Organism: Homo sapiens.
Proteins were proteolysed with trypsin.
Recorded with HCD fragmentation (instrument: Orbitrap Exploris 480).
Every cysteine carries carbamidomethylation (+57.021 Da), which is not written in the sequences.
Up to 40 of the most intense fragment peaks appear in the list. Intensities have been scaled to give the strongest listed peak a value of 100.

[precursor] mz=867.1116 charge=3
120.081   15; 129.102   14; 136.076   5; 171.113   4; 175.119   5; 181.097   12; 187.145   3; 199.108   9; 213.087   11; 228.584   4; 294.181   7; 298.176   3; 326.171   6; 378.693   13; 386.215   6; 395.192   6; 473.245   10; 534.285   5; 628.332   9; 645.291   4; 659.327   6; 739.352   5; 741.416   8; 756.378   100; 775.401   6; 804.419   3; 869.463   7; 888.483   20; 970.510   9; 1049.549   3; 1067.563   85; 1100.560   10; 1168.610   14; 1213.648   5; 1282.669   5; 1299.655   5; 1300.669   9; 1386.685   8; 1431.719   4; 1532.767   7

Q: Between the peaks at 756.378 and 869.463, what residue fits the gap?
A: Gap of 113.085 observed, consistent with residue mass 113.084 for leucine or isoleucine (L/I).

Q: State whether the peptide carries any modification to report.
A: Yes, as follows: deamidation on N4.

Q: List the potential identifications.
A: IKDN(+0.98)GVLFPDISMTPTIPWSPNR (0.90)

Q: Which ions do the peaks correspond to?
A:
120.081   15 Imm-F; 129.102   14 n/a; 136.076   5 n/a; 171.113   4 internal TP-28; 175.119   5 y1; 181.097   12 internal TP-18; 187.145   3 n/a; 199.108   9 internal TP; 213.087   11 internal PD; 228.584   4 n/a; 294.181   7 n/a; 298.176   3 n/a; 326.171   6 internal PDI; 378.693   13 y6^2+; 386.215   6 y3; 395.192   6 n/a; 473.245   10 y4; 534.285   5 y9^2+; 628.332   9 b6; 645.291   4 internal PDISMT; 659.327   6 y5; 739.352   5 y6-17; 741.416   8 b7; 756.378   100 y6; 775.401   6 n/a; 804.419   3 n/a; 869.463   7 y7; 888.483   20 b8; 970.510   9 y8; 1049.549   3 y9-18; 1067.563   85 y9; 1100.560   10 b10; 1168.610   14 y10; 1213.648   5 b11; 1282.669   5 b12-18; 1299.655   5 y11; 1300.669   9 b12; 1386.685   8 y12; 1431.719   4 b13; 1532.767   7 b14

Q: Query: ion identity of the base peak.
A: Peak m/z 756.378 -> y6: the last 6 residues (PWSPNR), charge 1+.

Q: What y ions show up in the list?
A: y1, y3, y4, y5, y6, y7, y8, y9, y10, y11 and y12.